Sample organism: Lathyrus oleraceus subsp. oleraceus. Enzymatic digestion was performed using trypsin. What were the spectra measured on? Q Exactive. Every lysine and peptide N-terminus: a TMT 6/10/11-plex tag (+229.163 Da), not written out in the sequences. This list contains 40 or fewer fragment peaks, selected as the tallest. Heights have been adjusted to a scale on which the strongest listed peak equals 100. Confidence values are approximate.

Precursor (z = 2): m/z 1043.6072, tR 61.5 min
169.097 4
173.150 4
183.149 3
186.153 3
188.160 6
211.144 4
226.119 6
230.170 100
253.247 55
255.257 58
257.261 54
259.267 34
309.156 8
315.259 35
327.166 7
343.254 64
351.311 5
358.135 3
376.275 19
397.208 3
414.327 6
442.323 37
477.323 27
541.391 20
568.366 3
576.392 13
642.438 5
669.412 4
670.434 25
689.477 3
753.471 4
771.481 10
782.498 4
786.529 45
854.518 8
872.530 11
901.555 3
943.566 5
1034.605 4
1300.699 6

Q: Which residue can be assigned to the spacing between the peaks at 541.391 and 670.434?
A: The separation is 129.043, consistent with glutamate (E) at residue mass 129.043.

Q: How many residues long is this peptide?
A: Number of residues: 15.

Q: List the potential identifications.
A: LVVETTANQDPLVTK - 90%

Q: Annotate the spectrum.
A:
376.28,y1
477.32,y2
576.39,y3
689.48,y4
786.53,y5
901.56,y6
343.25,b1
442.32,b2
541.39,b3
670.43,b4
771.48,b5
872.53,b6
943.57,b7
1300.70,b10
753.47,b5-18
854.52,b6-18
315.26,a1
414.33,a2
642.44,a4
1034.61,parent-18^2
183.15,int. PL-28
211.14,int. PL
358.14,int. NQD
230.17,intact tag